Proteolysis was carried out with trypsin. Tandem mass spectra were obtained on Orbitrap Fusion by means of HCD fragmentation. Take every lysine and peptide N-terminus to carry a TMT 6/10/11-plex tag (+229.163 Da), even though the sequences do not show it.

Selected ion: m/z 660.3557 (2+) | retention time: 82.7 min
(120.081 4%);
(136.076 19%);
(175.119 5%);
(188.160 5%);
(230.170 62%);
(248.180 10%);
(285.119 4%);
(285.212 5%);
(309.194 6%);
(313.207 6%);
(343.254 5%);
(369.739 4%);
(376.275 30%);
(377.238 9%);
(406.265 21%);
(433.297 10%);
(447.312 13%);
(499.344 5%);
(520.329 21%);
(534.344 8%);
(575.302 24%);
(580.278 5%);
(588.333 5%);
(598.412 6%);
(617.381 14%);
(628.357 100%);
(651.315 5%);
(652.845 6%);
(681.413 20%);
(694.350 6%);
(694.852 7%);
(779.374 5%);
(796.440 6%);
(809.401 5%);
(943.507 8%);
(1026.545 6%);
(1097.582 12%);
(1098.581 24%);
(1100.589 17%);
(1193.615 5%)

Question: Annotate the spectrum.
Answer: 376.275 = y1; 447.312 = y2; 534.344 = y3; 681.413 = y4; 796.440 = y5; 943.507 = y6; 575.302 = b3-CH4SO; 809.401 = b5-CH4SO; 628.357 = precursor-CH4SO++; 120.081 = Imm-F; 230.170 = whole tag

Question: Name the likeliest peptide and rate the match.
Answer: M[+15.9949]FDFSAK - 0.99

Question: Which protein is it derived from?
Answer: IP11040p (Dmel\CG18547, Q9VGF3), residues 113 to 119.

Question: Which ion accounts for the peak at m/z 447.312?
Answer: The signal at m/z 447.312 is annotated y2: the last 2 residues (AK), charge 1+.